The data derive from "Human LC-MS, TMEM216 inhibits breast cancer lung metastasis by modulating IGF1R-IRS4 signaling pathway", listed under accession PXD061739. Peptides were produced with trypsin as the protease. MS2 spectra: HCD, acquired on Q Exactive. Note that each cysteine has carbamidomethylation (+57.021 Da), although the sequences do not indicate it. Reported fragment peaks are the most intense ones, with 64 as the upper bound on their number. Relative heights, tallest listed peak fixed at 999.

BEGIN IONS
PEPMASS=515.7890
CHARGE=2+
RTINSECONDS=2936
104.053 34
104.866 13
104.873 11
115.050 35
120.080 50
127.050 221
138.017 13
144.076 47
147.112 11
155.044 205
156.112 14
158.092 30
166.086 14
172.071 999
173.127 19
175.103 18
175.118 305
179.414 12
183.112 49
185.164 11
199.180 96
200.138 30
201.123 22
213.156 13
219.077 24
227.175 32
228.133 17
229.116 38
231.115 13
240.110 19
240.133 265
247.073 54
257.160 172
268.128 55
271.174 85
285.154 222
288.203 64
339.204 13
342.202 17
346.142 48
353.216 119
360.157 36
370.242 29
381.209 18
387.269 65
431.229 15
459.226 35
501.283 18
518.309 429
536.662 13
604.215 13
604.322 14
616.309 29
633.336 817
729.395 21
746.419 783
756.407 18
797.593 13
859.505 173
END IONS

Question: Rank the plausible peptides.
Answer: {"GNILDMVLR": 0.99}

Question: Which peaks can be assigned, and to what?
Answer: b2 (172.071) | y5 (633.336) | y6 (746.419) | y4 (518.309) | y1 (175.118) | b3 (285.154) | b2-NH3 (155.044) | y7 (859.505) | a3 (257.160) | internal IL-CO (199.180) | y2-NH3 (271.174) | y3 (387.269) | y2 (288.203) | b3-NH3 (268.128) | internal DM (247.073) | internal DMV (346.142) | a2 (144.076) | internal LD (229.116) | internal LDM (360.157) | internal LDMV (459.226) | M immonium (104.053) | internal IL (227.175) | y1-NH3 (158.092) | internal NI-CO (200.138) | y5-NH3 (616.309) | y3-NH3 (370.242) | internal DM-CO (219.077) | internal LD-CO (201.123) | y6-NH3 (729.395) | b4-NH3 (381.209) | y4-NH3 (501.283) | internal ILD (342.202) | internal NI (228.133) | internal MV (231.115) | internal VL (213.156) | internal VL-CO (185.164)

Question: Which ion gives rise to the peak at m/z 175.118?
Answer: Peak at m/z 175.118, assigned y1: the last residue (R), charge 1+.

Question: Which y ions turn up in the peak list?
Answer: y1, y2, y3, y4, y5, y6 and y7.